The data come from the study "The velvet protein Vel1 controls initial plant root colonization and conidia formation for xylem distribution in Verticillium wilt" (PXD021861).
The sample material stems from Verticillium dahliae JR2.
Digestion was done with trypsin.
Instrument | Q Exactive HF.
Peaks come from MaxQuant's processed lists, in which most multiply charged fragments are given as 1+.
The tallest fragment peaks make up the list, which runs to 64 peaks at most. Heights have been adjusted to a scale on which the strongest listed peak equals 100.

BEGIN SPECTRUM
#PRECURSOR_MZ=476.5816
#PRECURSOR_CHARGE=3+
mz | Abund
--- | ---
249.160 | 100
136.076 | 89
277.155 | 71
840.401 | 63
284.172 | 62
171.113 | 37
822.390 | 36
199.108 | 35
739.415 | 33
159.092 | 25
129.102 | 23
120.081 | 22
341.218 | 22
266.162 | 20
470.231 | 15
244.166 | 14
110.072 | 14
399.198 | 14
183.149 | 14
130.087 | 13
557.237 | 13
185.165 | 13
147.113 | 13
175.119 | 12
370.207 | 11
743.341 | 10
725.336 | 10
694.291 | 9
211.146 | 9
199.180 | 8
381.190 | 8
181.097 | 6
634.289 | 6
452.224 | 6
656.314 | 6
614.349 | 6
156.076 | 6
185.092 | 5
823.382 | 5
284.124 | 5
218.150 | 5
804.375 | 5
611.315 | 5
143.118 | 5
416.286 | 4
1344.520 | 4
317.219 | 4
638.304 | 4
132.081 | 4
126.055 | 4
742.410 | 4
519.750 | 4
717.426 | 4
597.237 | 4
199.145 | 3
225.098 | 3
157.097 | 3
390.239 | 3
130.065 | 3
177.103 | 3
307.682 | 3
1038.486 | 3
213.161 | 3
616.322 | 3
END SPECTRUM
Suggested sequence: IYIPTPSWAN(deam)HK, probability 0.99
PTMs: deamidation on N10
Molecular formula: C68H98N16O18
Monoisotopic mass: 1426.7245 Da
Error: -1.1 ppm
Matched intensity: 76%
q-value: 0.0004
Residues the ladder does not order: I1-Y2, P4-T5
Matched peaks:
immonium H 110.072
y1-H2O 129.102
y1-NH3 130.087
immonium Y 136.076
y1 147.113
int PS-CO 157.097
immonium W 159.092
int PT-CO 171.113
int PT-H2O 181.097
int IP-CO 183.149
int PS 185.092
int PT 199.108
int IP 211.146
a2 249.160
y2-H2O 266.162
b2 277.155
y2 284.172
y3-H2O 381.190
b3 390.239
y3 399.198
y4-H2O 452.224
y4 470.231
y9^2 519.750
int PSWAN(deam) 557.237
y5 656.314
int PSWAN(deam)H 694.291
y6-H2O 725.336
y6 743.341
y7-H2O 822.390
y7-NH3 823.382
y7 840.401
y9 1038.486